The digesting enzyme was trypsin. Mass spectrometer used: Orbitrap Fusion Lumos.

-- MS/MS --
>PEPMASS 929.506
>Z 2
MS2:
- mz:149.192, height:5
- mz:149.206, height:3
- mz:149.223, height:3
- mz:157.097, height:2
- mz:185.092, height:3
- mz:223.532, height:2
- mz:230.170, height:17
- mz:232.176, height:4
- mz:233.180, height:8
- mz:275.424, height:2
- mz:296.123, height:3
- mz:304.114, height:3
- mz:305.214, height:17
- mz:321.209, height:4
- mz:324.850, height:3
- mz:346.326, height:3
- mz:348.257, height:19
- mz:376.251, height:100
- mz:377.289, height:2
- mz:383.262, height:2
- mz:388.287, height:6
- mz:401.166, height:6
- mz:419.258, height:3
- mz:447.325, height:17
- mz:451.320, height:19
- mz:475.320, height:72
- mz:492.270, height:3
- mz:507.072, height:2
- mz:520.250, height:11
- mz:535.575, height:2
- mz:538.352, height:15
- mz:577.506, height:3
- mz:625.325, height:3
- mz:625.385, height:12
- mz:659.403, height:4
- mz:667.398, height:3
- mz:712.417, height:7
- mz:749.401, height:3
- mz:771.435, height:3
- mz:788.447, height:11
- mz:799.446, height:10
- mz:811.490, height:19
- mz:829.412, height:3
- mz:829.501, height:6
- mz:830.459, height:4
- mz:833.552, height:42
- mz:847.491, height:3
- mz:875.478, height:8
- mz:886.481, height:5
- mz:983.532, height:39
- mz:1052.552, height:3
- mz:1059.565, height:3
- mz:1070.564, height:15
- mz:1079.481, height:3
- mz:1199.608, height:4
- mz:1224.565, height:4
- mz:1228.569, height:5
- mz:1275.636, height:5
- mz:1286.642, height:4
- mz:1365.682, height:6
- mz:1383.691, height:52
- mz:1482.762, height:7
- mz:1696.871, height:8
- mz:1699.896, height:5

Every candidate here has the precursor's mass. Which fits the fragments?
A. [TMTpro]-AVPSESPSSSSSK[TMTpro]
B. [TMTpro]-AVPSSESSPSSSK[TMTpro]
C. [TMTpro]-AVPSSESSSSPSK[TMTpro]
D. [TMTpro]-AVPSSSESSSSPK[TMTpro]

Candidate A. Matched b and y ion counts: 19 for A, 14 for B, 12 for C and 8 for D.

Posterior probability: 0.99
Assigned peaks: 451.32 y1, 538.35 y2, 625.39 y3, 712.42 y4, 799.45 y5, 886.48 y6, 983.53 y7, 492.27 y7++, 1070.56 y8, 1199.61 y9, 1286.64 y10, 1383.69 y11, 1482.76 y12, 376.25 b1, 475.32 b2, 659.40 b4, 788.45 b5, 875.48 b6, 1059.57 b8, 1052.55 y8-H2O, 1365.68 y11-H2O, 348.26 a1, 447.33 a2, 157.10 PS-CO internal, 185.09 PS internal, 304.11 SES internal, 401.17 PSES internal, 305.21 intact tag